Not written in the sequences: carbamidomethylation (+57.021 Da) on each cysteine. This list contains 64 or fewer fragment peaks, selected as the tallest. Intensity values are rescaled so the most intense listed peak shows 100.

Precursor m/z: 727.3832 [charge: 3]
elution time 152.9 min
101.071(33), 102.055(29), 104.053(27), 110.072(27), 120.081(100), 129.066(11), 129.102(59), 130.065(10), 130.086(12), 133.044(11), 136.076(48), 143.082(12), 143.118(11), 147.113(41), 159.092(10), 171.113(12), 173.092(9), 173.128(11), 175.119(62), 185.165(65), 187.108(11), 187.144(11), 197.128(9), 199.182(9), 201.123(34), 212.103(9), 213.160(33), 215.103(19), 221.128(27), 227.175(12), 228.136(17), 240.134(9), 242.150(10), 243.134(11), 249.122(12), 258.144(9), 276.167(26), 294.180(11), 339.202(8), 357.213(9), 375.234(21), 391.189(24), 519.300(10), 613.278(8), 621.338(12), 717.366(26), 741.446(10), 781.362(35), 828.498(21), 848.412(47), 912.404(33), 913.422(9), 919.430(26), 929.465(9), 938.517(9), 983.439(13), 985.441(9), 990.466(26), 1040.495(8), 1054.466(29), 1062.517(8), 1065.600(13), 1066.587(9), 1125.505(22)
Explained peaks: 104.053 -> immonium M, 133.044 -> immonium C(cam), 175.119 -> y1, 185.165 -> a2, 213.160 -> b2, 240.134 -> int. LGS-H2O, 242.150 -> int. VAA, 258.144 -> int. LGS, 276.167 -> y2, 339.202 -> b4-H2O, 357.213 -> b4, 375.234 -> y3, 391.189 -> y6++, 621.338 -> y5, 717.366 -> y6-CH4SO, 781.362 -> y6, 848.412 -> y7-CH4SO, 912.404 -> y7, 938.517 -> b10-H2O, 983.439 -> y8, 1054.466 -> y9, 1125.505 -> y10
Possible sequences:
1. VLGSILNASTVAAAMCM(+15.99)VVTR, 99%
Modified residues: oxidation on M17; Chemical formula: C91H162N26O29S3; Share of listed intensity explained: 40%; Bonds covered: 11 of 20; Source protein: RNA-binding protein RO60 (RO60, P10155); Taxon: Homo sapiens; Observed mass: 2179.128 Da

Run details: Source organism: Homo sapiens. Conditions of this sample: strain: primary erythroid progenitor (CFU-E) cells; material: whole cell lysate; clinical group: healthy donor; treatment: unstimulated, growth factor deprived; method: label-free LC-MS/MS, Q Exactive. Digestion protease: trypsin. For these spectra the fragmentation method was HCD.